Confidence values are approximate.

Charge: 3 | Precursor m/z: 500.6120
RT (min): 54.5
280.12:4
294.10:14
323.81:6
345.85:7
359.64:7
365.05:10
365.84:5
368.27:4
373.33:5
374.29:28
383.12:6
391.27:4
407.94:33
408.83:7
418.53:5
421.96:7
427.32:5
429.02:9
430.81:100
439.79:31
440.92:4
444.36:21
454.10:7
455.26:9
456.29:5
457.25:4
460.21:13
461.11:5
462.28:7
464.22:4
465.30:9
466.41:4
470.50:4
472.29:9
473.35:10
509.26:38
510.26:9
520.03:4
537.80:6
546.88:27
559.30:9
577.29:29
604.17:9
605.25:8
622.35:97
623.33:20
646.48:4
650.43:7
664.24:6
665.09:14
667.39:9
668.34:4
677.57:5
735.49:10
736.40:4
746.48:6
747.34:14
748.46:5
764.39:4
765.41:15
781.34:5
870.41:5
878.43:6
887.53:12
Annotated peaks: 509.26 y4+, 622.35 y5+, 735.49 y6+, 462.28 y8++, 577.29 b6+, 664.24 b7+, 765.41 b8+, 878.43 b9+, 439.79 b9++, 460.21 b5-H2O+, 559.30 b6-H2O+, 747.34 b8-H2O+, 374.29 b8-H2O++, 430.81 b9-H2O++, 294.10 b3+ or y2+, 604.17 y11++ or b12++, 461.11 b5-H2O+ isotope, 510.26 y4+ isotope, 623.33 y5+ isotope, 736.40 y6+ isotope, 748.46 b8-H2O+ isotope
Candidate: HGVPSVSTILTNFK
How sure: very high
PTMs: none | Chemical formula: C68H110N18O20 | Share of listed intensity explained: 58% | Backbone bonds with an ion: 5 of 13 | Measured neutral mass: 1498.814 Da | Stretches of unproven order: H1-V6, T11-K14

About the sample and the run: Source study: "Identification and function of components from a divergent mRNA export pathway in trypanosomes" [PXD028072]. This sample is of Trypanosoma cruzi Dm28c origin. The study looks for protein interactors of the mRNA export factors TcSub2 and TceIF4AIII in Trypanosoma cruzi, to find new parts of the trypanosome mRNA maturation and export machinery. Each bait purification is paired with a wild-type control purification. Recorded for this sample: strain: Dm28c; genotype: wild type. Proteins were digested with trypsin. Instrument for these spectra: LTQ Orbitrap XL ETD. Fragments were measured at unit resolution, so match them within 0.5 m/z.